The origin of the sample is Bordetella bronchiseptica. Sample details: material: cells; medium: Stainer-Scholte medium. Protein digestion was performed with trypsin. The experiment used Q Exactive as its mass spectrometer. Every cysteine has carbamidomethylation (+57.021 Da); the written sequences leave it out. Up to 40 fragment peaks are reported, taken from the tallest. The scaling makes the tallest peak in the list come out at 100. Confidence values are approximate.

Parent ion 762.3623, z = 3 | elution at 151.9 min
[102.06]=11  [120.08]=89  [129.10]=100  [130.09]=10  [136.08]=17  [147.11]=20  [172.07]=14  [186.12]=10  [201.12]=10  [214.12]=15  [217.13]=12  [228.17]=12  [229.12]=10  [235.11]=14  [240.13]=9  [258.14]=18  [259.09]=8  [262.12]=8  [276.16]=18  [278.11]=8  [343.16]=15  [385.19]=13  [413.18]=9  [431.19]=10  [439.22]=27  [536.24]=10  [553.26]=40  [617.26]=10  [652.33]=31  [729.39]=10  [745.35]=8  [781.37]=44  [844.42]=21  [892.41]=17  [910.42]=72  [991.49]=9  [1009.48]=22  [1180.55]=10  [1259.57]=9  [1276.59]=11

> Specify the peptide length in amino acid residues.
It has 20 residues.

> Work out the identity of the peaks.
147.11 y1, 276.16 y2, 439.22 y3, 553.26 y4, 652.33 y5, 781.37 y6, 910.42 y7, 1009.48 y8, 1180.55 y10, 228.17 b2, 729.39 b7, 844.42 b8, 991.49 b9, 1276.59 b12, 129.10 y1-H2O, 130.09 y1-NH3, 258.14 y2-H2O, 536.24 y4-NH3, 892.41 y7-H2O, 1259.57 b12-NH3, 172.07 int(NG), 186.12 int(NV-CO), 201.12 int(VE-CO), 214.12 int(NV), 229.12 int(VE), 259.09 int(EE), 262.12 int(FN), 278.11 int(NY), 343.16 int(NVE), 431.19 int(EGPF), 102.06 immonium E, 120.08 immonium F, 136.08 immonium Y

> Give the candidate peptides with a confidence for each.
1. VKEGPFADFNGNVEEVNYEK: confident, 99%

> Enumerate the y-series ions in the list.
y1, y2, y3, y4, y5, y6, y7, y8 and y10.

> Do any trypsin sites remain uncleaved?
1 altogether: after K2.